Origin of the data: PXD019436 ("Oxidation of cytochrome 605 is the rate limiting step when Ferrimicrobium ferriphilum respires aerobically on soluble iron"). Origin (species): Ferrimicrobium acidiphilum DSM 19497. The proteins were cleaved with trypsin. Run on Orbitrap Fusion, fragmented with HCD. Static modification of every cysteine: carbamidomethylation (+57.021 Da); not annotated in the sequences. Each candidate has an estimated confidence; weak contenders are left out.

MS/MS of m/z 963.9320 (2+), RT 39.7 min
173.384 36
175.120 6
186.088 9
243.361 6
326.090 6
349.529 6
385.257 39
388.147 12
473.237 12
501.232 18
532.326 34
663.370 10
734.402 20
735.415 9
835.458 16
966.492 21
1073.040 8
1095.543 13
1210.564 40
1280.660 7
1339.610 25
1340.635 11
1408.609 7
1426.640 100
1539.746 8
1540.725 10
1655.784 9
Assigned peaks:
y1: 175.120
b2: 186.088
y3: 385.257
b4: 388.147
a5: 473.237
b5: 501.232
y4: 532.326
y5: 663.370
y6: 734.402
y7: 835.458
y8: 966.492
y9: 1095.543
y10: 1210.564
y11: 1339.610
y12: 1426.640
Putative peptide: GQSDISEDEMTAMFPLR, 99%
Molecular formula: C80H127N21O30S2 | Calculated monoisotopic mass: 1925.8499 Da | Mass error: -0.2 ppm | Neutral mass: 1925.849 Da | Order taken from the database: G1-Q2, S3-D4, P15-L16